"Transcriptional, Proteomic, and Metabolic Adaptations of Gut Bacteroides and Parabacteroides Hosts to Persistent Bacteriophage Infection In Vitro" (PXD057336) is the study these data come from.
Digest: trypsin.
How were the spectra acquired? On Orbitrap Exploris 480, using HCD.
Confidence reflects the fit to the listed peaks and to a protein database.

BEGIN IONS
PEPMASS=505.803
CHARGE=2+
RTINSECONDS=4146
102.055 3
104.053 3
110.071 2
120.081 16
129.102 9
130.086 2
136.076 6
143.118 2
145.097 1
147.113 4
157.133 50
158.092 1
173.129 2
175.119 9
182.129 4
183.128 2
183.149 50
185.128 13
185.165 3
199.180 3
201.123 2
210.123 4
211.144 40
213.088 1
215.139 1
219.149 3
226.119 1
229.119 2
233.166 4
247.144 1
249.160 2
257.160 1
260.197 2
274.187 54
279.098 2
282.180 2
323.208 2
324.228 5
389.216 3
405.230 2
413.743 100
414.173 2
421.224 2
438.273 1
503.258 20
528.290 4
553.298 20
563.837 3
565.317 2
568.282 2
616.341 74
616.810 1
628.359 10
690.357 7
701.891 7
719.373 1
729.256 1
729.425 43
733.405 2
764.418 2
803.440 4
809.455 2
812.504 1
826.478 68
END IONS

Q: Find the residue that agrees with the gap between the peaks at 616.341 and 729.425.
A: A residue mass of 113.084, that of leucine or isoleucine (L/I), matches the observed gap of 113.084.

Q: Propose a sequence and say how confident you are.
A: AIPLINDVR (secure, 99%)

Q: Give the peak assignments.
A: y1+ at 175.119; y2+ at 274.187; y3+ at 389.216; y4+ at 503.258; y5+ at 616.341; y6+ at 729.425; y7+ at 826.478; y7++ at 413.743; b2+ at 185.128; b3+ at 282.180; y1-NH3+ at 158.092; y2-NH3+ at 257.160; y7-NH3+ at 809.455; y7-NH3++ at 405.230; a2+ at 157.133; internal-IP-CO at 183.149; internal-IP at 211.144; internal-IPL at 324.228; internal-PLIN at 438.273; internal-PLIND at 553.298

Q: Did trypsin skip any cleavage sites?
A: No missed cleavages.

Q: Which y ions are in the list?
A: y1, y2, y3, y4, y5, y6 and y7.